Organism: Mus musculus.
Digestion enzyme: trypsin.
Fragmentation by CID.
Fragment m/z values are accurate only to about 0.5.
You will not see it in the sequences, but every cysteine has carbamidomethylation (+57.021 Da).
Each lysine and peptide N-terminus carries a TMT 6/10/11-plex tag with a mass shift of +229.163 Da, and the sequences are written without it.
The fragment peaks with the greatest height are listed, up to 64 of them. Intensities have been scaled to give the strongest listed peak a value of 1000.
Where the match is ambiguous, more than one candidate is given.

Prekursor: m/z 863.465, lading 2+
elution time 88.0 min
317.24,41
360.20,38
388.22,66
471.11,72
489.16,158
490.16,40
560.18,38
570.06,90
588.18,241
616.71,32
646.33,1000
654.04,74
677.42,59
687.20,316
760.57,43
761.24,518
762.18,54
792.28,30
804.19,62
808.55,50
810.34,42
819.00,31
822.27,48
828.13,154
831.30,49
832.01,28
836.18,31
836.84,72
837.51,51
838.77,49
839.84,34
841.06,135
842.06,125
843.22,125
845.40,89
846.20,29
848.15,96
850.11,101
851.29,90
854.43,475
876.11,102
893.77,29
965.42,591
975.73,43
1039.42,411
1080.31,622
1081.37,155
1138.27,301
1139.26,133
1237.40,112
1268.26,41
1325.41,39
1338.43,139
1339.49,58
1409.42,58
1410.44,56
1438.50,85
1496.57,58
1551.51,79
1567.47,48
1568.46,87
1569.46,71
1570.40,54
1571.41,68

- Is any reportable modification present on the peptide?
  Nope.

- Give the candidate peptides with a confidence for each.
  SATVVYDDSTGLIR, very strong

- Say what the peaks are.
  a2 360.20
b2 388.22
b3-H2O 471.11
b3 489.16
b3 M+1 490.16
a4 560.18
b4-H2O 570.06
b4 588.18
y6 646.33
b5 687.20
y7 761.24
y7 M+1 762.18
a6 822.27
b6 850.11
prec-H2O^2+ 854.43
y8 876.11
b7 965.42
y9 1039.42
b8 1080.31
b8 M+1 1081.37
y10 1138.27
y10 M+1 1139.26
y11 1237.40
b10 1268.26
b11 1325.41
y12 1338.43
y12 M+1 1339.49
y13 1409.42
y13 M+1 1410.44
b12 1438.50
b13 1551.51